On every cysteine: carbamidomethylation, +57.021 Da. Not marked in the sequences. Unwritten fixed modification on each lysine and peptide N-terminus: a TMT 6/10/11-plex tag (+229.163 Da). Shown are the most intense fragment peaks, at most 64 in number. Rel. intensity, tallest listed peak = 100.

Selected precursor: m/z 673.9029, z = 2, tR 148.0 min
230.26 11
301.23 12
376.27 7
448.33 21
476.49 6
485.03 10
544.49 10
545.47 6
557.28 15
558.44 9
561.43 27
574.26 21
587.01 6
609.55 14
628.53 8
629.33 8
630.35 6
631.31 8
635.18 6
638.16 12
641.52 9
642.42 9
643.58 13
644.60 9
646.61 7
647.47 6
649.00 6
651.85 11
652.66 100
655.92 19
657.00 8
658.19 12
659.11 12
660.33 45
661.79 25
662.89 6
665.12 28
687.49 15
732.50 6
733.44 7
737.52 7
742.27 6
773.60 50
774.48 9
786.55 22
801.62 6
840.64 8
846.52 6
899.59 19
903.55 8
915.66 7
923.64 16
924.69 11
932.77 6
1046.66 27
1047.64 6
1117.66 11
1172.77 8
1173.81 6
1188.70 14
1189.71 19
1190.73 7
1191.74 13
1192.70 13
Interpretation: AFLVIPNSTR
How sure: high
Formula: C59[13C]4H104N15[15N]O16 | Monoisotopic mass: 1345.7921 Da | Mass error: -0.6 ppm | Intensity explained: 38% | Protein: Titin (Ttn, A2ASS6) | Residues: 20450-20459 | Species: Mus musculus | Precursor neutral mass: 1345.791 Da | Residues the ladder does not order: P6-T9
Annotated peaks:
- b1, 301.23
- b2, 448.33
- y5-NH3, 557.28
- b3, 561.43
- y5, 574.26
- b4-H2O, 642.42
- b4, 660.33
- p-H2O++, 665.12
- y6, 687.49
- b5, 773.60
- b5 iso1, 774.48
- y7, 786.55
- y8, 899.59
- y9, 1046.66
- y9 iso1, 1047.64
- b9, 1172.77
- b9 iso1, 1173.81

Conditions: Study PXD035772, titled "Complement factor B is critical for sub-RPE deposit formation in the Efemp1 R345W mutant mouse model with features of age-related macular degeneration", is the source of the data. Organism(s): Mus musculus. Proteolysis was carried out with trypsin. Instrument used: Orbitrap Fusion Lumos. Fragmentation used: CID. Expect fragment mass errors of up to 0.5 m/z.